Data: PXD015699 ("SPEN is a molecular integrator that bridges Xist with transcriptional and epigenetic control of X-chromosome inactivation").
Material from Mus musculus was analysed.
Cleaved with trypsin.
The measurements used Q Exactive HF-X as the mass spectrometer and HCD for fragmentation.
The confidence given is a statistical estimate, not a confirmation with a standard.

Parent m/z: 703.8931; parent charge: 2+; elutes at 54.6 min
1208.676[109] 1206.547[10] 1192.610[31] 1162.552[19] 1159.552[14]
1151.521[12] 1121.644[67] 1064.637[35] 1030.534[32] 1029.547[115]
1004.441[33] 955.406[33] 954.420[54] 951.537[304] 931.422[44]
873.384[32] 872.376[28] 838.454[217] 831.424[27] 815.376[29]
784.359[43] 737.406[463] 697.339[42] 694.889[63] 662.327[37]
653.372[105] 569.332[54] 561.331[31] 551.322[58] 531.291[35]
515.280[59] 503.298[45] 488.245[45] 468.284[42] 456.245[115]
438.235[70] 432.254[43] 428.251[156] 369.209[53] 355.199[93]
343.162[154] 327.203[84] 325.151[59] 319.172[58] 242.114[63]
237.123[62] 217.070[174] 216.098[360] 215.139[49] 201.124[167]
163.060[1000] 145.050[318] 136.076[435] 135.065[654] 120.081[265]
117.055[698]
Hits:
- TPSGILTPHALGSR | 99%
Modifications: none
Chemical formula: C61H103N19O19
Backbone bonds with an ion: 10 of 13
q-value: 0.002
Protein: 5'-3' exoribonuclease 2 (Xrn2, Q9DBR1)
Protein positions: 433-446
Protein's organism: Mus musculus
Neutral mass: 1405.772 Da
Residues whose order the peaks leave open: P8-H9, G12-R14
Annotation: 319.172 is y3+; 432.254 is y4+; 503.298 is y5+; 737.406 is y7+; 369.209 is y7++; 838.454 is y8+; 951.537 is y9+; 1064.637 is y10+; 1121.644 is y11+; 561.331 is y11++; 1208.676 is y12+; 653.372 is y13++; 343.162 is b4+; 456.245 is b5+; 569.332 is b6+; 325.151 is b4-H2O+; 438.235 is b5-H2O+; 551.322 is b6-H2O+; 428.251 is a5+; 694.889 is precursor-H2O++; 242.114 is int(PSG); 355.199 is int(PSGI); 468.284 is int(PSGIL)